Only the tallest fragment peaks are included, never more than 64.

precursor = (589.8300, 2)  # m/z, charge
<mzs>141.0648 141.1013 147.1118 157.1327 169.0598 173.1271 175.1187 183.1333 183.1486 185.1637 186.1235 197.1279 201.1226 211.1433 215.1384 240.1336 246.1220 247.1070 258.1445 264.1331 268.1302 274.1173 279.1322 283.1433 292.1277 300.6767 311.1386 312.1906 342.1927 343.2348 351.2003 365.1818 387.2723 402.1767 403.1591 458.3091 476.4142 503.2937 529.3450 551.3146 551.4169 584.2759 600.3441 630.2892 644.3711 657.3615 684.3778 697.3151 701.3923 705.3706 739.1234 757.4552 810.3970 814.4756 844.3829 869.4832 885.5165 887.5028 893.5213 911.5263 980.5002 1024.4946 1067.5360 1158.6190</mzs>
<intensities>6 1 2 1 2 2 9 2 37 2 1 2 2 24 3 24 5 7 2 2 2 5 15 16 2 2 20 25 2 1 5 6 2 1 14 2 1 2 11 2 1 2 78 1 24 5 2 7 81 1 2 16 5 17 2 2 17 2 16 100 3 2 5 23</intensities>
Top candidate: N(-nh3)AVPITPTLNR
Estimated probability: 70%
Competing matches: another sequence or form (prob. 30%)
Neutral mass: 1177.645 Da
Ion assignments:
- a2, 141.0648
- b2, 169.0598
- y1, 175.1187
- int(PI-CO), 183.1486
- int(VP), 197.1279
- int(PI), 211.1433
- int(IT), 215.1384
- a3, 240.1336
- b3, 268.1302
- y5²⁺, 300.6767
- int(PIT), 312.1906
- y6-H2O²⁺, 342.1927
- y6²⁺, 351.2003
- b4, 365.1818
- y4, 503.2937
- y5, 600.3441
- y6, 701.3923
- y7, 814.4756
- y8-H2O, 893.5213
- y8, 911.5263

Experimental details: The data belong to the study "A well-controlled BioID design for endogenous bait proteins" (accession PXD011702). Biological source: Homo sapiens. The sample: strain: HCT116; material: cells; treatment: doxorubicin and biotin; dose: doxorubicin 1 µM; biotin 50 µM; time: 24 h; medium: McCoy's 5A with dialyzed FBS; extract: streptavidin enrichment of biotinylated proteins. The peptides result from digestion with trypsin. The instrument used was Q Exactive. Peaks come from MaxQuant's processed lists, in which most multiply charged fragments are given as 1+.